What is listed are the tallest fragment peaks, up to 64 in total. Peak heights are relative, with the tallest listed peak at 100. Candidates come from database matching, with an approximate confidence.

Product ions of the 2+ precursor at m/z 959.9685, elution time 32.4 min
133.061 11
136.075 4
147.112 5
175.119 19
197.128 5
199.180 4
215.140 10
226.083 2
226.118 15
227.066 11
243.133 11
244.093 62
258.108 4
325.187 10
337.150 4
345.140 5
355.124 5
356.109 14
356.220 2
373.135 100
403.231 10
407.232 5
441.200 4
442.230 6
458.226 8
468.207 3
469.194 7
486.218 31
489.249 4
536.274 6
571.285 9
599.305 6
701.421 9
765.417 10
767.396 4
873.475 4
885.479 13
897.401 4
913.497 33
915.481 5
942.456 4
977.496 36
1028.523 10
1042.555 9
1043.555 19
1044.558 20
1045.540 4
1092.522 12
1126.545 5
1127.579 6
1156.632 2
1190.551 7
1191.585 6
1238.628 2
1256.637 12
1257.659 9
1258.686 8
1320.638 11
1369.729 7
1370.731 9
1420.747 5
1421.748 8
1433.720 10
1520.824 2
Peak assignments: [(147.11, "y1"), (407.23, "y3"), (536.27, "y4"), (765.42, "y6"), (977.50, "y8"), (489.25, "y8(2+)"), (1092.52, "y9"), (1191.59, "y10"), (1320.64, "y11"), (1433.72, "y12"), (244.09, "b2"), (373.14, "b3"), (486.22, "b4"), (599.31, "b5"), (701.42, "y6-CH4SO"), (913.50, "y8-CH4SO"), (1028.52, "y9-CH4SO"), (1256.64, "y11-CH4SO"), (226.08, "b2-H2O"), (227.07, "b2-NH3"), (355.12, "b3-H2O"), (356.11, "b3-NH3"), (468.21, "b4-H2O"), (469.19, "b4-NH3"), (345.14, "a3"), (458.23, "a4"), (215.14, "EI-CO internal"), (243.13, "EI internal"), (258.11, "QE internal"), (356.22, "EII internal"), (441.20, "EVDP internal"), (442.23, "PDTK internal")]
Suggested sequence: DQEIIEVDPDTKEM[Oxidation]LK
Estimated confidence: secure
Other contenders: nothing close
Chemical formula: C81H135N19O32S; Calculated monoisotopic mass: 1917.9241 Da; Error: -0.9 ppm; Bonds covered: 11 of 15; Protein match: Small ribosomal subunit protein eS17 (RPS17, P08708); Organism: Homo sapiens; Precursor neutral mass: 1917.922 Da

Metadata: Species: Homo sapiens. Recorded for this sample: material: lung tissue; clinical group: lung squamous cell carcinoma tumor; method: label-free LC-MS/MS, Q Exactive, basic reversed-phase fractionation; fraction: bRPLC fraction 02. Method used for fragmentation: HCD.